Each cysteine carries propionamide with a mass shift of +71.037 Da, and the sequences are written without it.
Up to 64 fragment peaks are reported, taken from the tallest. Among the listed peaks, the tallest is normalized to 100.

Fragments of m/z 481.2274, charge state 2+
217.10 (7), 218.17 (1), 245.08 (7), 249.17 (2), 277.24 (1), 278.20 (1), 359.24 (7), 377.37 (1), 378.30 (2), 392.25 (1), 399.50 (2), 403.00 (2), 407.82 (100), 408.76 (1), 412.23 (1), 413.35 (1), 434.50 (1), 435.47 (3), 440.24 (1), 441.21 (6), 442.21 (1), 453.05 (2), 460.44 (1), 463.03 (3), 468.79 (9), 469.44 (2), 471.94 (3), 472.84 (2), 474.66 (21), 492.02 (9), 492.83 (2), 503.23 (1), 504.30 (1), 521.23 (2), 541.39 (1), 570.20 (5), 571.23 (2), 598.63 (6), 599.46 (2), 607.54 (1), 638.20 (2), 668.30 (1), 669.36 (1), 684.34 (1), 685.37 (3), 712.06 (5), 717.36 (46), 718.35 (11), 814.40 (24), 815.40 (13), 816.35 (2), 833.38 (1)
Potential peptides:
1) FPFEYMK (99%)
Mods: none; Formula: C48H64N8O11S; Theoretical neutral mass: 960.4415 Da; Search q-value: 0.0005; Neutral mass: 960.440 Da; Order taken from the database: Y5-K7
Peak annotations: y3+ at 441.21 | y4+ at 570.20 | y5+ at 717.36 | y5++ at 359.24 | y6+ at 814.40 | y6++ at 407.82 | b2+ at 245.08 | b4+ at 521.23 | a2+ at 217.10 | y3+ M+1 at 442.21 | y4+ M+1 at 571.23 | y5+ M+1 at 718.35

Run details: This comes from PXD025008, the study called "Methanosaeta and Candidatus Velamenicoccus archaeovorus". Conditions of this sample: run type: fraction series; organism: Methanosaeta and Candidatus Velamenicoccus archaeovorus (enrichment culture); material: cells; medium: methanogenic medium with limonene as carbon source; fraction: gel slice 10. Proteolysis: trypsin. Instrument: LTQ Orbitrap Velos (fragmentation by CID). Fragment tolerance: 0.5 m/z.